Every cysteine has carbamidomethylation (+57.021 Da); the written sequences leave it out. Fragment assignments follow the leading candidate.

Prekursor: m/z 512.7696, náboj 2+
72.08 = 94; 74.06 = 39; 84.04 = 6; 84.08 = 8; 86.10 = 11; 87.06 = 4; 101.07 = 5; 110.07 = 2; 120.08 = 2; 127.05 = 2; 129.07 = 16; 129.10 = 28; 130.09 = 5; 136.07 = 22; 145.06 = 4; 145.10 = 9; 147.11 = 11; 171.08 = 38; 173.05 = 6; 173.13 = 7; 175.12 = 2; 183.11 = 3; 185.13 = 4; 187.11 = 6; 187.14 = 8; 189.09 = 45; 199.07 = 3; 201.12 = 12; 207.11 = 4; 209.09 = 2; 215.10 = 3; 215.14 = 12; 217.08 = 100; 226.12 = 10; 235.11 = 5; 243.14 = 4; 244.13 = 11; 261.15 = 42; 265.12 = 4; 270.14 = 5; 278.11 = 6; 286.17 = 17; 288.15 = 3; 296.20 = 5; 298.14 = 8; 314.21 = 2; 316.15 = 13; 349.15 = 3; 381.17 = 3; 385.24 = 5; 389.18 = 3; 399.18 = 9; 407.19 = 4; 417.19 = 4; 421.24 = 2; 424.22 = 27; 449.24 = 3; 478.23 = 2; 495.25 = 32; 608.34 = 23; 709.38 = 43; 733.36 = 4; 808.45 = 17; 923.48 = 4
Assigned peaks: y1 +K at 147.11 | y2 +N at 261.15 | y3 +Y at 424.22 | y4 +A at 495.25 | y5 +L at 608.34 | y6 +T at 709.38 | y7 +V at 808.45 | y8 +D at 923.48 | b2 +TD at 217.08 | b3 +V at 316.15 | b4 +T at 417.19 | y1-H2O at 129.10 | y1-NH3 at 130.09 | y2-H2O at 243.14 | y2-NH3 at 244.13 | y3-NH3 at 407.19 | y4-NH3 at 478.23 | b2-H2O at 199.07 | b3-H2O at 298.14 | b4-H2O at 399.18 | a1 at 74.06 | a2 at 189.09 | a3 at 288.15 | VT-CO internal at 173.13 | VT-H2O internal at 183.11 | LA internal at 185.13 | DV-CO internal at 187.11 | TL-CO internal at 187.14 | VT internal at 201.12 | AY-CO internal at 207.11 | DV internal at 215.10 | TL internal at 215.14 | AY internal at 235.11 | YN internal at 278.11 | TLA internal at 286.17 | VTL-H2O internal at 296.20 | VTL internal at 314.21 | AYN internal at 349.15 | VTLA internal at 385.24 | TLAY internal at 449.24 | imm. V at 72.08 | imm. K-NH3 at 84.08 | imm. L/I at 86.10 | imm. N at 87.06 | imm. Y at 136.07
Call: TDVTLAYNK
ID confidence: confident
Other candidates: nothing close
Formula: C45H73N11O16
Calculated mass: 1023.5237 Da
Matched intensity: 85%
Backbone bonds with an ion: 8 of 8
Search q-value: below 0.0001
Observed mass: 1023.525 Da
Residues the ladder does not order: none

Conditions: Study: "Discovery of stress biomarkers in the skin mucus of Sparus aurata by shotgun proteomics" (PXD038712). The analysed material came from Sparus aurata. Conditions of this sample: material: skin mucus; treatment: hypoxia. Enzyme used for proteolysis: trypsin. MS instrument: Q Exactive.